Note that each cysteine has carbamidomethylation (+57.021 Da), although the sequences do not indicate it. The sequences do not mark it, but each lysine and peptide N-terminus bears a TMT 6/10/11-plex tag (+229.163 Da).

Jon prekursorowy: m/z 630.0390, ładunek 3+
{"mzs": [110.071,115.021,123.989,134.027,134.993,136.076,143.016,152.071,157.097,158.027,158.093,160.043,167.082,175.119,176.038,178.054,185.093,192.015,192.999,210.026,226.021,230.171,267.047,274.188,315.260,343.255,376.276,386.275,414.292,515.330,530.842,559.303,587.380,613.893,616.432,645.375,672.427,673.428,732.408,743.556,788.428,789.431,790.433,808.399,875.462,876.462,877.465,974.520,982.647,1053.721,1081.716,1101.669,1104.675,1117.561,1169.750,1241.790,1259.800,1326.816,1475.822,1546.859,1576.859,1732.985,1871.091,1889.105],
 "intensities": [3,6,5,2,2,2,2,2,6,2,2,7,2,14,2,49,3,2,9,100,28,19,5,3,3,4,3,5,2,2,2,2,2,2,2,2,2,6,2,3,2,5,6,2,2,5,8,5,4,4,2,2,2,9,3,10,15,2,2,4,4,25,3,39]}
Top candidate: IAKPNVSASTQASR
Match probability: 90%
Lower-ranked matches: none close
PTMs: only the fixed ones | Chemical formula: C75[13C]8H144N22[15N]2O25 | Mass error: +0.4 ppm | Cleavages seen: 7 of 13 | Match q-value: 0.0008 | Protein's organism: Homo sapiens | Observed mass: 1887.095 Da
Interpreted peaks: 158.093 = y1-NH3; 175.119 = y1; 230.171 = whole tag; 315.260 = a1; 343.255 = b1; 386.275 = b3++; 414.292 = b2; 743.556 = a3; 982.647 = b5; 1053.721 = a6; 1081.716 = b6; 1117.561 = y11; 1326.816 = b9

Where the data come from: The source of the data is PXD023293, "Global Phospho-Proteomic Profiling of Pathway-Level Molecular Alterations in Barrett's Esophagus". The origin of the sample is Homo sapiens. Recorded for this sample: material: esophageal biopsy; multiplexed: Barrett's esophagus, paired adjacent normal and non-Barrett's control biopsies. Enzyme: trypsin. Note that the instrument was Q Exactive HF-X. Multiply charged fragments may be listed at their singly charged m/z, since the data were charge-deconvoluted.